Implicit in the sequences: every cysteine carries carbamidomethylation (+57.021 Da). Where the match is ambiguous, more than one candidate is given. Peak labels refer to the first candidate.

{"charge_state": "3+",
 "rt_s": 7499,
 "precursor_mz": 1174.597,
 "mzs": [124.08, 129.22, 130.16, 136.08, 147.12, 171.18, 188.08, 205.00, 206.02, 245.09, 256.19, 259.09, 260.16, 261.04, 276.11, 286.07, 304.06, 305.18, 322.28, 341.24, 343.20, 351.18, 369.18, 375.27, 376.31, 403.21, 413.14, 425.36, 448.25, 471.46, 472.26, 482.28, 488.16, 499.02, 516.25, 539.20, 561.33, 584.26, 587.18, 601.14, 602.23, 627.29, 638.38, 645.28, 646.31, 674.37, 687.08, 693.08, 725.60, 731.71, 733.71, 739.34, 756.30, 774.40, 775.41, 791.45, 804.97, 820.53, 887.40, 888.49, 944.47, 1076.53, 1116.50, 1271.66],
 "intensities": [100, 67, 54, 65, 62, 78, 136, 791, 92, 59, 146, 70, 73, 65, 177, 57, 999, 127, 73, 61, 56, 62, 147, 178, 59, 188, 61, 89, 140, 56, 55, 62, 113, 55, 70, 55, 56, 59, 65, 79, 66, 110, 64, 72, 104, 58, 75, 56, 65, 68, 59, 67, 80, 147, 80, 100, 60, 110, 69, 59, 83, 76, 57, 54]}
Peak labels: 304.06 is b3 | 205.00 is b2 | 403.21 is b4 | 276.11 is a3 | 448.25 is y4 | 791.45 is y15++ | 944.47 is y9-NH3 | 1076.53 is y10 | 260.16 is y2 | 136.08 is imm. Y | 147.12 is y1 | 482.28 is b5-H2O | 674.37 is y6 | 286.07 is b3-H2O | 561.33 is y5 | 343.20 is y3-H2O | 539.20 is b6-H2O | 1271.66 is b12-H2O
Proposed peptide: GM(ox)VVPGTLFEELGFNYIGPVDGHDVMGLISTLK
Match confidence: 90%
Also possible: none found
Elemental formula: C160H249N37O48S2 | Intensity explained: 46% | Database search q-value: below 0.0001 | Measured neutral mass: 3520.769 Da

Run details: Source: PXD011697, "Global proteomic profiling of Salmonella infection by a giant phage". Sample species: Salmonella phage SPN3US. Experimental condition: material: cells; medium: M9CA medium with glucose. The protein sample was treated with trypsin for digestion. Note that the instrument was Orbitrap Fusion Lumos. Fragment m/z values are accurate only to about 0.5.